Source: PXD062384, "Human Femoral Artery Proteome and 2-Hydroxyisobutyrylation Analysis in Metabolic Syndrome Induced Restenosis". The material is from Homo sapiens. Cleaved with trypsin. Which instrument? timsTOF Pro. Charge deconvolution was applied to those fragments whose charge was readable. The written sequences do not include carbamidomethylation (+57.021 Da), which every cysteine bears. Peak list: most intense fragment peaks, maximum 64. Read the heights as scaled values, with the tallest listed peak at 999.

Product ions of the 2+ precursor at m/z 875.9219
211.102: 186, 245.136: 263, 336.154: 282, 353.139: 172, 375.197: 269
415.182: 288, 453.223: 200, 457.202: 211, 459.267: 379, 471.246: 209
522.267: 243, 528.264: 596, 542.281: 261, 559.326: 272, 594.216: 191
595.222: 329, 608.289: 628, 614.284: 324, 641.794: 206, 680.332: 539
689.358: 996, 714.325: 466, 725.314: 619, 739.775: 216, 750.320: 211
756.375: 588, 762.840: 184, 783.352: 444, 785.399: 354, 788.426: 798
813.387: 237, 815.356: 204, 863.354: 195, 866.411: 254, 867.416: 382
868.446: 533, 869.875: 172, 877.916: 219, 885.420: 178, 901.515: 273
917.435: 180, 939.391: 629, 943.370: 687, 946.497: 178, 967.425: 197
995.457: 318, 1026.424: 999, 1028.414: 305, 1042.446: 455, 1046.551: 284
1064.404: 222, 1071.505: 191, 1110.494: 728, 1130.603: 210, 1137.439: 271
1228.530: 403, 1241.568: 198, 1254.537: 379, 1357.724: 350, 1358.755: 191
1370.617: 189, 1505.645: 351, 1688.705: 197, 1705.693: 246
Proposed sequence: ILEDAVDEWTGFNNK
How sure: almost certain, 99%
Mods: none
Calculated mass: 1749.8210 Da
Mass error: +4.7 ppm
Bonds covered: 9 of 14
Protein: Nesprin-1 (SYNE1, Q8NF91)
Measured neutral mass: 1749.829 Da
Peaks accounted for: 375.197: y3 | 471.246: b4 | 522.267: y4 | 542.281: b5 | 680.332: y6 | 756.375: b7 | 762.840: y13²⁺ | 866.411: y7 | 867.416: prec-NH3²⁺ | 885.420: b8 | 995.457: y8 | 1071.505: b9 | 1110.494: y9